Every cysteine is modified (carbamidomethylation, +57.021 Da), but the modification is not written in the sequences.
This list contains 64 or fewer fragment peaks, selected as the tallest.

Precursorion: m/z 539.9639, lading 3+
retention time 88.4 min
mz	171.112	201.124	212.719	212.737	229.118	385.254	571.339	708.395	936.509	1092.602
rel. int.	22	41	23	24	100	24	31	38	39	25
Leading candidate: IDVPTGVEVHWLPR
Posterior probability: 90%
PTMs: none
Molecular formula: C75H116N20O20
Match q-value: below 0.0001
Residues the ladder does not order: I1-D2, V3-T5, G6-V7, E8-V9, L12-R14
Peaks accounted for: 201.124 is a2 | 229.118 is b2 | 385.254 is y3 | 571.339 is y4 | 708.395 is y5 | 936.509 is y7 | 1092.602 is y9

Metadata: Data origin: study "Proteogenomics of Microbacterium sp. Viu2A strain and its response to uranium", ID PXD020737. Sample source (organism): Microbacterium sp. Conditions of this sample: strain: Viu2A. The enzyme used for digestion was trypsin. What were the spectra measured on? Q Exactive HF.